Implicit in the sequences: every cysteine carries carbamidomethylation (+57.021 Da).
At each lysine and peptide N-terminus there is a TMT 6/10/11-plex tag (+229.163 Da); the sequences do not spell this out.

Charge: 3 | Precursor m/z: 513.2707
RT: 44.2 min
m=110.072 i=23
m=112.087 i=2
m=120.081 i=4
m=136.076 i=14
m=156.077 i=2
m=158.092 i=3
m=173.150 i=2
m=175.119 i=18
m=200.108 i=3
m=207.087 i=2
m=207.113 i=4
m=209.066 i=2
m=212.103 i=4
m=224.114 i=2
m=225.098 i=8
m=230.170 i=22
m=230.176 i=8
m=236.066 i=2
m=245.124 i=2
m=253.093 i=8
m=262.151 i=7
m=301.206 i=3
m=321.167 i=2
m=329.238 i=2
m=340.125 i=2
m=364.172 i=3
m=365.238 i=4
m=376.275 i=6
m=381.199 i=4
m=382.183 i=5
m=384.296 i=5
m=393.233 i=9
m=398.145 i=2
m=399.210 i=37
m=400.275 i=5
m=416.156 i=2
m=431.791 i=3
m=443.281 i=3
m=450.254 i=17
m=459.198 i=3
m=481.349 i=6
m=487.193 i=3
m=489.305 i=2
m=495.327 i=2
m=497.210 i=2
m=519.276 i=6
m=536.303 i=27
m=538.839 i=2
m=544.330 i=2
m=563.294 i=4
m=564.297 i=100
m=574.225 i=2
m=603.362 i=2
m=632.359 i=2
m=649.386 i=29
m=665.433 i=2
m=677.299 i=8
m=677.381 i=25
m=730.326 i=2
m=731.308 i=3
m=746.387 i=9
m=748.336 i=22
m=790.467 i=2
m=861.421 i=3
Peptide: YGNIIAYDHSR
Confidence: almost certain
Close rivals: none
Calculated mass: 1536.7888 Da | Explained intensity: 80% | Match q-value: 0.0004 | Order not fixed by the main ion series: Y7-D8
Explained peaks:
m=110.072 i=23 immonium H
m=112.087 i=2 immonium R-NH3
m=120.081 i=4 unknown
m=136.076 i=14 immonium Y
m=156.077 i=2 unknown
m=158.092 i=3 y1-NH3
m=173.150 i=2 unknown
m=175.119 i=18 y1
m=200.108 i=3 y3^2+
m=207.087 i=2 HS-H2O internal
m=207.113 i=4 unknown
m=209.066 i=2 unknown
m=212.103 i=4 unknown
m=224.114 i=2 unknown
m=225.098 i=8 HS internal
m=230.170 i=22 cleaved tag
m=230.176 i=8 unknown
m=236.066 i=2 unknown
m=245.124 i=2 y2-NH3
m=253.093 i=8 DH internal
m=262.151 i=7 y2
m=301.206 i=3 unknown
m=321.167 i=2 unknown
m=329.238 i=2 unknown
m=340.125 i=2 DHS internal
m=364.172 i=3 unknown
m=365.238 i=4 a1
m=376.275 i=6 unknown
m=381.199 i=4 y3-H2O
m=382.183 i=5 y3-NH3
m=384.296 i=5 unknown
m=393.233 i=9 b1
m=398.145 i=2 unknown
m=399.210 i=37 y3
m=400.275 i=5 unknown
m=416.156 i=2 YDH internal
m=431.791 i=3 unknown
m=443.281 i=3 unknown
m=450.254 i=17 b2
m=459.198 i=3 unknown
m=481.349 i=6 unknown
m=487.193 i=3 AYDH internal
m=489.305 i=2 unknown
m=495.327 i=2 unknown
m=497.210 i=2 y4-NH3
m=519.276 i=6 unknown
m=536.303 i=27 a3
m=538.839 i=2 unknown
m=544.330 i=2 unknown
m=563.294 i=4 unknown
m=564.297 i=100 b3
m=574.225 i=2 unknown
m=603.362 i=2 unknown
m=632.359 i=2 unknown
m=649.386 i=29 a4
m=665.433 i=2 unknown
m=677.299 i=8 y5
m=677.381 i=25 b4
m=730.326 i=2 y6-H2O
m=731.308 i=3 y6-NH3
m=746.387 i=9 unknown
m=748.336 i=22 y6
m=790.467 i=2 b5
m=861.421 i=3 y7

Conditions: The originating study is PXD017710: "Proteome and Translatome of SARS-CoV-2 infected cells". The sample was taken from Homo sapiens. Sample details: run type: fraction series; material: cells; fraction: 3. Digest: trypsin. The measurements used Q Exactive HF as the mass spectrometer and HCD for fragmentation.